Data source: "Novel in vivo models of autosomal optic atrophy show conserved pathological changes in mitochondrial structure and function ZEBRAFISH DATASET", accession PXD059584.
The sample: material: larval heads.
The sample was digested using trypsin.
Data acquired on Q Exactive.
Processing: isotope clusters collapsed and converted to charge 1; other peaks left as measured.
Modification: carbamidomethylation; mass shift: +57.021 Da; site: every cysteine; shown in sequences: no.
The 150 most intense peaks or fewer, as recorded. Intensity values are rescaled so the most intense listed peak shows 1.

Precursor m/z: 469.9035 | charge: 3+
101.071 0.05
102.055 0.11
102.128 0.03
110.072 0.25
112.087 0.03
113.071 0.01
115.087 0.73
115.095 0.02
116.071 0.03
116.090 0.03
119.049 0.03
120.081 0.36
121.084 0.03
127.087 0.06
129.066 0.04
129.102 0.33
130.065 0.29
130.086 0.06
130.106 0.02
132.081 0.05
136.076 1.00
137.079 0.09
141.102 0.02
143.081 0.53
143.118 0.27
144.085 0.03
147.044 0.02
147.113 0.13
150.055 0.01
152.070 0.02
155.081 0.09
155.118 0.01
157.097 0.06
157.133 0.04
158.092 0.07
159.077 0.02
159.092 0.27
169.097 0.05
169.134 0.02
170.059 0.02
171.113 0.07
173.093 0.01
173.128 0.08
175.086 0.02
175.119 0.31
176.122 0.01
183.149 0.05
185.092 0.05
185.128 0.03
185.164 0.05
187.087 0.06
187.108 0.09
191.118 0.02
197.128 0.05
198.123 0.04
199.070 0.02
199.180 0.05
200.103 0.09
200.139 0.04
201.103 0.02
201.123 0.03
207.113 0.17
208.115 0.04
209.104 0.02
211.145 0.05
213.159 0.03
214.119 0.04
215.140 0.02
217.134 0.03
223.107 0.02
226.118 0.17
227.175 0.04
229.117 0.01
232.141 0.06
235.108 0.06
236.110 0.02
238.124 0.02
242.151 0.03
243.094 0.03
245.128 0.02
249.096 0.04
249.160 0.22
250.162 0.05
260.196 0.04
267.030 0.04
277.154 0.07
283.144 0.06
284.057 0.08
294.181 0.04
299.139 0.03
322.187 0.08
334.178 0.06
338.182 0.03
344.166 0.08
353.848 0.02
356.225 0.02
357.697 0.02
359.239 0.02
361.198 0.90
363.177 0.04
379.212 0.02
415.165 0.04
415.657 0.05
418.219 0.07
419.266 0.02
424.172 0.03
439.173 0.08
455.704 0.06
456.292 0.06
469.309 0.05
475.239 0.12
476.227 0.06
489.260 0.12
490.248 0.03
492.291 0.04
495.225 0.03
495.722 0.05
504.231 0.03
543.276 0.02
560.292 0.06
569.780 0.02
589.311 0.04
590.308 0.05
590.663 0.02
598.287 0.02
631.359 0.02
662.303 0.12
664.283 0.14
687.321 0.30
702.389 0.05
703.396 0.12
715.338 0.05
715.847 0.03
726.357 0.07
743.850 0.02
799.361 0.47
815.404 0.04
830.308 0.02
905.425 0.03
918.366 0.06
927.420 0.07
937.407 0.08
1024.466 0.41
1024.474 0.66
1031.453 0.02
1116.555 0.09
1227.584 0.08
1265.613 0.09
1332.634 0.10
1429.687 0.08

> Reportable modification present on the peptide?
No reportable modification.

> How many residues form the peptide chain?
Residue count: 12.

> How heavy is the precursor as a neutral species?
Evaluating 3 × (m/z − 1.00728) gives 1406.689 Da.

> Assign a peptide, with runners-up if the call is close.
AAAGLPQHWDWR
Confidence in the match: 99%

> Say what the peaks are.
101.07 imm. Q | 110.07 imm. H | 112.09 imm. R-17 | 115.09 a2 | 116.09 a2+i | 143.08 b2 | 144.09 b2+i | 158.09 y1-17 | 159.09 imm. W | 175.12 y1 | 176.12 y1+i | 200.10 AAG internal | 214.12 b3 | 242.15 AGL internal | 344.17 y2-17 | 361.20 y2 | 363.18 PQH internal | 439.17 HWD internal | 455.70 y6-17(2+) | 476.23 y3 | 504.23 y7-17(2+) | 662.30 y4 | 664.28 PQHWD internal | 799.36 y5 | 927.42 y6 | 1024.47 y7 | 1265.61 y10

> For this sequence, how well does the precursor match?
The mass error is +3.1 ppm, as the calculated m/z is 469.9021.